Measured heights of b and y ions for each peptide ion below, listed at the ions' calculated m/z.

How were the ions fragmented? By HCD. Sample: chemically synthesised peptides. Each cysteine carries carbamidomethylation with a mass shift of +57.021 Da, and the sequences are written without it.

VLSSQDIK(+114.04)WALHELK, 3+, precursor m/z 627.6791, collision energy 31
* mass=147.113, height=4.0 y(1)
* mass=213.160, height=18.0 b(2)
* mass=260.197, height=7.0 y(2)
* mass=300.192, height=1.0 b(3)
* mass=389.239, height=4.0 y(3)
* mass=526.298, height=9.0 y(4)
* mass=569.822, height=2.0 y(8)^2+
* mass=626.364, height=5.0 y(9)^2+
* mass=639.382, height=5.0 y(5)
* mass=683.878, height=7.0 y(10)^2+
* mass=710.420, height=8.0 y(6)
* mass=747.907, height=6.0 y(11)^2+
* mass=791.423, height=15.0 y(12)^2+
* mass=834.939, height=100.0 y(13)^2+
* mass=891.481, height=24.0 y(14)^2+
* mass=896.499, height=16.0 y(7)
* mass=1138.637, height=10.0 y(8)
* mass=1251.721, height=2.0 y(9)
* mass=1366.748, height=3.0 y(10)

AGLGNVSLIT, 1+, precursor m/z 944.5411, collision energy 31
* mass=233.150, height=6.8 y(2)
* mass=242.150, height=17.0 b(3)
* mass=299.171, height=12.5 b(4)
* mass=413.214, height=39.8 b(5)
* mass=512.283, height=100.0 b(6)
* mass=599.315, height=36.4 b(7)
* mass=712.399, height=52.3 b(8)
* mass=825.483, height=22.7 b(9)

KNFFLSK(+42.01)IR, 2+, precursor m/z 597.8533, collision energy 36
* mass=175.119, height=17.0 y(1)
* mass=243.145, height=12.0 b(2)
* mass=288.203, height=4.0 y(2)
* mass=390.214, height=6.0 b(3)
* mass=458.309, height=7.0 y(3)
* mass=537.282, height=2.0 b(4)
* mass=545.341, height=40.0 y(4)
* mass=658.425, height=60.0 y(5)
* mass=805.493, height=78.0 y(6)
* mass=952.561, height=90.0 y(7)
* mass=1066.604, height=100.0 y(8)

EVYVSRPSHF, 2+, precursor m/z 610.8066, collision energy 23
* mass=229.118, height=41.7 b(2)
* mass=303.145, height=8.3 y(2)
* mass=392.182, height=33.3 b(3)
* mass=487.230, height=33.3 y(4)
* mass=491.250, height=8.3 b(4)
* mass=496.751, height=100.0 y(8)^2+
* mass=528.267, height=66.7 b(9)^2+
* mass=546.285, height=16.7 y(9)^2+
* mass=643.331, height=8.3 y(5)
* mass=730.363, height=66.7 y(6)
* mass=734.383, height=25.0 b(6)
* mass=829.432, height=50.0 y(7)
* mass=918.468, height=8.3 b(8)
* mass=992.495, height=91.7 y(8)

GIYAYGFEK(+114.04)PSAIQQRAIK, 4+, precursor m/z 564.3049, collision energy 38
* mass=147.113, height=17.0 y(1)
* mass=171.113, height=16.0 b(2)
* mass=260.197, height=3.0 y(2)
* mass=334.176, height=7.0 b(3)
* mass=371.224, height=2.0 y(10)^3+
* mass=405.213, height=3.0 b(4)
* mass=464.290, height=3.0 y(8)^2+
* mass=487.335, height=4.0 y(4)
* mass=507.806, height=7.0 y(9)^2+
* mass=556.333, height=35.0 y(10)^2+
* mass=615.394, height=12.0 y(5)
* mass=625.298, height=4.0 b(6)
* mass=677.402, height=18.0 y(11)^2+
* mass=741.923, height=4.0 y(12)^2+
* mass=743.452, height=32.0 y(6)
* mass=815.457, height=8.0 y(13)^2+
* mass=843.968, height=12.0 y(14)^2+
* mass=856.536, height=20.0 y(7)
* mass=925.500, height=4.0 y(15)^2+
* mass=927.573, height=13.0 y(8)
* mass=1014.605, height=16.0 y(9)
* mass=1111.658, height=100.0 y(10)
* mass=1353.796, height=4.0 y(11)

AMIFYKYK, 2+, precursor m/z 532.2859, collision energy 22
* mass=147.113, height=8.0 y(1)
* mass=203.085, height=91.0 b(2)
* mass=310.176, height=10.0 y(2)
* mass=316.169, height=34.0 b(3)
* mass=374.705, height=2.0 y(5)^2+
* mass=431.247, height=100.0 y(6)^2+
* mass=438.271, height=8.0 y(3)
* mass=463.237, height=7.0 b(4)
* mass=496.767, height=33.0 y(7)^2+
* mass=601.334, height=37.0 y(4)
* mass=626.301, height=4.0 b(5)
* mass=748.403, height=92.0 y(5)
* mass=754.396, height=2.0 b(6)
* mass=861.487, height=84.0 y(6)
* mass=917.459, height=6.0 b(7)
* mass=992.527, height=2.0 y(7)